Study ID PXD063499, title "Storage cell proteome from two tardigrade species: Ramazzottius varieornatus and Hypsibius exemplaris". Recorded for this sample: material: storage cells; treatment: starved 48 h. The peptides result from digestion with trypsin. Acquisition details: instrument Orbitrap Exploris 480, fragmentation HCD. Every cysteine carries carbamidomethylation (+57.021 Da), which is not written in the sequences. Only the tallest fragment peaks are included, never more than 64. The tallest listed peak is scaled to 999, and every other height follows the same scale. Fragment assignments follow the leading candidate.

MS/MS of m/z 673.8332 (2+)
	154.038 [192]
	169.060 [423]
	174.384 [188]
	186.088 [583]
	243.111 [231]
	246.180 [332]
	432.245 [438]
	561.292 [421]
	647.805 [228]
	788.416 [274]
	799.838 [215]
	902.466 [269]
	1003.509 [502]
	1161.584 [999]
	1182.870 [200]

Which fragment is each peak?
246.18 -> y2; 432.25 -> y4; 561.29 -> y5; 788.42 -> y7; 902.47 -> y8; 1003.51 -> y9; 1161.58 -> y11; 186.09 -> b2; 243.11 -> b3; 169.06 -> b2-NH3

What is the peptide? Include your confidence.
GQGTTNNIEGEVK (confident, 99%)

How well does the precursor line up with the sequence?
m/z calculated: 673.8310. Resulting error: +3.3 ppm.